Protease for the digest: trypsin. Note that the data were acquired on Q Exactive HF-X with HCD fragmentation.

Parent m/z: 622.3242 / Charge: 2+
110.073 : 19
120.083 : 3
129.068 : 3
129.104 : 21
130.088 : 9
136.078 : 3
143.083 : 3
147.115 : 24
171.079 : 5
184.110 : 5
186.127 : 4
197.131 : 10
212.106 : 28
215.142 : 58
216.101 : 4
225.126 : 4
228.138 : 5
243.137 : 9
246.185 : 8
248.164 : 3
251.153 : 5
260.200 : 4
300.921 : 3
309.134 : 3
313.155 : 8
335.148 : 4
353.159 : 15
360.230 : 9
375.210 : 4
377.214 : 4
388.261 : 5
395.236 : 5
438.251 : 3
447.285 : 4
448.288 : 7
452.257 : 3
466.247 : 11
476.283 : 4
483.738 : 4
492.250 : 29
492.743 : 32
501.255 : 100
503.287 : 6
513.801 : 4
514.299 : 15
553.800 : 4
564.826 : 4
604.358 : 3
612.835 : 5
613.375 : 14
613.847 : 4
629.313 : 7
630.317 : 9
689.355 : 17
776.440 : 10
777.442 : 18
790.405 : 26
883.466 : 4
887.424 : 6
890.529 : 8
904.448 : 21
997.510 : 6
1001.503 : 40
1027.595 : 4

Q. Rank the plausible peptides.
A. EIPNTGEDQLK (prob. 0.90)

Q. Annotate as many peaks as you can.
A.
129.104  y1-H2O
130.088  y1-NH3
147.115  y1
184.110  internal PN-CO
212.106  internal PN
215.142  a2
216.101  internal NT
225.126  b2-H2O
243.137  b2
260.200  y2
313.155  internal PNT
388.261  y3
492.250  y9-H2O^2
492.743  y9-NH3^2
501.255  y9^2
503.287  y4
689.355  y6
790.405  y7
887.424  y8-NH3
904.448  y8
1001.503  y9

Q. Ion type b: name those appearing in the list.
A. b2.